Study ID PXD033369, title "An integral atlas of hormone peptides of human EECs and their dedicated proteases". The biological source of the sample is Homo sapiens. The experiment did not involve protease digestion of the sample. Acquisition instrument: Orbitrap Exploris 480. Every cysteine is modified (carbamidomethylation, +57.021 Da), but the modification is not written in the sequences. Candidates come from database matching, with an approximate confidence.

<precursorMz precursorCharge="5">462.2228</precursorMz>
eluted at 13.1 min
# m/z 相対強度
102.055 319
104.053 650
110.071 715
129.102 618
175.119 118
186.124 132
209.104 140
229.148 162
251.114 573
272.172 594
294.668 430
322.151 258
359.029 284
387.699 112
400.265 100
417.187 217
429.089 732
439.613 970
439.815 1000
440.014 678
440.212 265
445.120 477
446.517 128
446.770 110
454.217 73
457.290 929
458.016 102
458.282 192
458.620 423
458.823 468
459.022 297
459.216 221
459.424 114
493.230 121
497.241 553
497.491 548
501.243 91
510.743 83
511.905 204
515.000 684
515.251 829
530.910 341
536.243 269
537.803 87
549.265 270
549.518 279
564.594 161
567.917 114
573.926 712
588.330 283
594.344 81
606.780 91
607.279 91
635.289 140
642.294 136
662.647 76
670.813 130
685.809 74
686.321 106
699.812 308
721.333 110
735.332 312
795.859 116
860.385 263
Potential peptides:
1. [Acetyl]-AHAPARCPSARGSGDGEMGKPR: high, 90%
Mods: acetylation on the N-terminus
Elemental formula: C92H151N35O31S2
Theoretical neutral mass: 2306.0757 Da
Precursor mass error: +0.8 ppm
Intensity explained: 55%
Cleavages seen: 11 of 21
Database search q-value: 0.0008
Protein match: GDP-mannose 4,6 dehydratase (GMDS, O60547)
Position in protein: 2-23
Neutral mass: 2306.078 Da
Order not fixed by the main ion series: P4-C7, P8-D15
Ion assignments: {"102.055": "immonium E", "104.053": "immonium M", "110.071": "immonium H", "175.119": "y(1)", "229.148": "y(4)^2+", "251.114": "b(2)", "272.172": "y(2)", "294.668": "y(5)^2+", "322.151": "b(3)", "387.699": "y(7)^2+", "400.265": "y(3)", "439.613": "y(21)^5+", "439.815": "y(21)^5+ M+1", "440.014": "y(21)^5+ M+2", "440.212": "y(21)^5+ M+3", "457.290": "y(4)", "458.620": "precursor-H2O^5+", "458.823": "precursor-NH3^5+", "459.022": "precursor-NH3^5+ M+1", "501.243": "y(15)^3+", "511.905": "b(15)^3+", "530.910": "b(16)^3+", "573.926": "b(17)^3+", "588.330": "y(5)", "662.647": "y(19)^3+", "795.859": "b(16)^2+", "860.385": "b(17)^2+"}